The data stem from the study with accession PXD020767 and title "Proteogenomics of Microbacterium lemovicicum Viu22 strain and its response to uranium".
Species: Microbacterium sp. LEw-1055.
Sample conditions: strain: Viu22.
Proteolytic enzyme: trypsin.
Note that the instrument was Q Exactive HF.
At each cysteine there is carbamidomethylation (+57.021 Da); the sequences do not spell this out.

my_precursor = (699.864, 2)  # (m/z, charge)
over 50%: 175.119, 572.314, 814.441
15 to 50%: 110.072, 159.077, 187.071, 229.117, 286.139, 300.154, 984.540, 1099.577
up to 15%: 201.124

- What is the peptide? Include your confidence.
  {"GELDGIIEPAQTR": "near certain"}

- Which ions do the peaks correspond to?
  {"a2": 159.077, "y1": 175.119, "b2": 187.071, "int(LD-28)": 201.124, "int(LD)": 229.117, "int(LDG)": 286.139, "b3": 300.154, "y5": 572.314, "y7": 814.441, "y9": 984.540, "y10": 1099.577}

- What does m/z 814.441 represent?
  m/z 814.441 is assigned as y7, that is, the last 7 residues (IEPAQTR), charge 1+.

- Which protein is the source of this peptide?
  Methylmalonyl-CoA carboxyltransferase (DC432_00385, A0A2T7WYV3, Microbacterium testaceum), residues 493 to 505 (other genes whose proteins hold it: 3).

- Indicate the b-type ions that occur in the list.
  b2 and b3.

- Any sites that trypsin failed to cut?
  No missed cleavages.